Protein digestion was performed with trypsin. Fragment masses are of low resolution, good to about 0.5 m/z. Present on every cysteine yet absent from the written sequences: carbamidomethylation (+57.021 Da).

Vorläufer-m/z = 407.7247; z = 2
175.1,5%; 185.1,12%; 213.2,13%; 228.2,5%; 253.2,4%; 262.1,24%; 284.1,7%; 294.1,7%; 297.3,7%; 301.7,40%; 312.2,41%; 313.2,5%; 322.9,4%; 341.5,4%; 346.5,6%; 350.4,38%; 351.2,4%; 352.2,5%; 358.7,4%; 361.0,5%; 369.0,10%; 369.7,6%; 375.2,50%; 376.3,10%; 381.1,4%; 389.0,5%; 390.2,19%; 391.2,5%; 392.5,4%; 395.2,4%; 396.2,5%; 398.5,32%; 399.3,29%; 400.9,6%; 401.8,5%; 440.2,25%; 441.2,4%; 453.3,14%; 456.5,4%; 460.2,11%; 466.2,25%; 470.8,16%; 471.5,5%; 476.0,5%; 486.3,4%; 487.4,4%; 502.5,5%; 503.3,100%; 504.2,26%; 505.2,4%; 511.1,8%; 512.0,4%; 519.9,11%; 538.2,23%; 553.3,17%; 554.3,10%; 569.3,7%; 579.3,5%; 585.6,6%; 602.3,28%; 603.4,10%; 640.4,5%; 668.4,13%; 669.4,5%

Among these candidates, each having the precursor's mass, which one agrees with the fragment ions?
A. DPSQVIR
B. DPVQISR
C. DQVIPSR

Final answer: B, DPVQISR. A count of matched b and y ions gives 6 for A, 12 for B and 6 for C.

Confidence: almost certain
Interpreted peaks: y1 at 175.1, y2 at 262.1, y3 at 375.2, y4 at 503.3, y5 at 602.3, y5++ at 301.7, y6++ at 350.4, b2 at 213.2, b3 at 312.2, b4 at 440.2, b5 at 553.3, b6 at 640.4, b3-H2O at 294.1, a2 at 185.1, a3 at 284.1, precursor-H2O++ at 398.5, y3 iso1 at 376.3, b4 iso1 at 441.2, y4 iso1 at 504.2, y5 iso1 at 603.4